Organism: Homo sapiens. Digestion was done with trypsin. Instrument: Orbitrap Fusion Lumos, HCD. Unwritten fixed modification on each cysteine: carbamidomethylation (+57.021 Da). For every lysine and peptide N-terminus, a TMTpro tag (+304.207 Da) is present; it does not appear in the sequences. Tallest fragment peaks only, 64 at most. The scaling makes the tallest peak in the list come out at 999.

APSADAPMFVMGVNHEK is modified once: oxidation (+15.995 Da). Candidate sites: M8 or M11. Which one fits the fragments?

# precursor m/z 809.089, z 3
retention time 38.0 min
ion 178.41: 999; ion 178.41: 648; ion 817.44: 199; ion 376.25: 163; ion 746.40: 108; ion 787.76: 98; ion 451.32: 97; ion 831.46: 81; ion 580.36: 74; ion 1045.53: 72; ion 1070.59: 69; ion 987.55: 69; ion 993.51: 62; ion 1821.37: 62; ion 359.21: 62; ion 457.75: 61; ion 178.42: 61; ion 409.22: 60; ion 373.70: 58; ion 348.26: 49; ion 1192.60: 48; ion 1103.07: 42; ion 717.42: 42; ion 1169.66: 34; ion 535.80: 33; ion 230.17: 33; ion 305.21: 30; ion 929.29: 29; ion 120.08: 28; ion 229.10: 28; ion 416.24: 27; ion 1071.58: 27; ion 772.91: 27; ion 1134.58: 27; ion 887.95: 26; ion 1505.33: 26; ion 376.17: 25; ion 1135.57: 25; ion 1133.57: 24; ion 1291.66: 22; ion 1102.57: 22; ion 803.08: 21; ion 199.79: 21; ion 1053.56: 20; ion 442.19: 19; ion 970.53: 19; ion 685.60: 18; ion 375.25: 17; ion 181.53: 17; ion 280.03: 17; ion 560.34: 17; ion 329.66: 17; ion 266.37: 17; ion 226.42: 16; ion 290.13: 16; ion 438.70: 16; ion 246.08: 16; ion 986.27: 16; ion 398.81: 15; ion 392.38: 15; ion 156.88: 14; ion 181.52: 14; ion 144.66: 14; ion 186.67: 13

Result: site M11, APSADAPMFVM[Oxidation]GVNHEK. On the basis of b(8) at 1045.53, y(7) at 1134.58 and b(9) at 1192.60, the site that fits is M11, not M8.

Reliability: confident, 99%
Ion assignments:
mz,ion
120.08,imm(F)
305.21,cleaved tag
348.26,a(1)
359.21,y(3)++
376.17,int PMF
376.25,b(1)
416.24,y(4)++
442.19,int PSADA
451.32,y(1)
560.34,b(3)
580.36,y(2)
717.42,y(3)
746.40,b(5)
787.76,parent-CH4SO+++
803.08,parent-H2O+++
817.44,b(6)
831.46,y(4)
970.53,y(6)-NH3
987.55,y(6)
1045.53,b(8)
1070.59,y(7)-CH4SO
1134.58,y(7)
1169.66,y(8)-CH4SO
1192.60,b(9)
1291.66,b(10)